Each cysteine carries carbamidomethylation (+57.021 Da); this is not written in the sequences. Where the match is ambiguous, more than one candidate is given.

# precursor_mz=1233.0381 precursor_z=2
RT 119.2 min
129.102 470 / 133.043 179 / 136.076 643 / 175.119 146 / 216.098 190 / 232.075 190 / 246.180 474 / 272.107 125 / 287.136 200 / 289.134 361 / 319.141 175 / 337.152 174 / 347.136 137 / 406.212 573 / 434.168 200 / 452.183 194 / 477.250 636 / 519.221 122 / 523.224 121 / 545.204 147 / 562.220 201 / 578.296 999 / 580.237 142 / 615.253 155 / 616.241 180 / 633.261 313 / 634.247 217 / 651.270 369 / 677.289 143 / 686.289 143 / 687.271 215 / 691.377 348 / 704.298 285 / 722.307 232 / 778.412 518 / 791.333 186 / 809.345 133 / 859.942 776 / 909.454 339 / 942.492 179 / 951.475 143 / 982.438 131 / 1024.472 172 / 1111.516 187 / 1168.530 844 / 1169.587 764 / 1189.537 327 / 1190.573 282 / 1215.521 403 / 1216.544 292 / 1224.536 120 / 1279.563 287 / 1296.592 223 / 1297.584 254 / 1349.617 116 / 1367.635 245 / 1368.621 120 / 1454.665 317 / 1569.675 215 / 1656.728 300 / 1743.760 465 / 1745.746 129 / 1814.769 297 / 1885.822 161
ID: GGSYSQAASSDSAQGSDMSLTACKV
Match probability: 0.99
Modifications: only the fixed ones; Molecular formula: C97H157N29O42S2; Mass error: +5.4 ppm; Explained intensity: 68%; Cleavages seen: 19 of 24
Fragment assignments: imm. C(cam) (133.043); imm. Y (136.076); internal-SQ (216.098); internal-AC (232.075); y2 (246.180); internal-SQA (287.136); internal-CK (289.134); b4-H2O (347.136); y3 (406.212); b5-H2O (434.168); b5 (452.183); y4 (477.250); b6-H2O (562.220); y5 (578.296); b6 (580.237); b7-H2O (633.261); b7-NH3 (634.247); b7 (651.270); y6 (691.377); b8-H2O (704.298); b8 (722.307); y7 (778.412); b9-H2O (791.333); b9 (809.345); y8 (909.454); y9 (1024.472); y10 (1111.516); y11 (1168.530); precursor-NH3 2+ (1224.536); y12-NH3 (1279.563); y12 (1296.592); y12 iso1 (1297.584); y13-H2O (1349.617); y13 (1367.635); y14 (1454.665); y15 (1569.675); y16 (1656.728); y17 (1743.760); y18 (1814.769); y19 (1885.822)

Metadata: Species of origin: Homo sapiens. Which fragmentation method? HCD.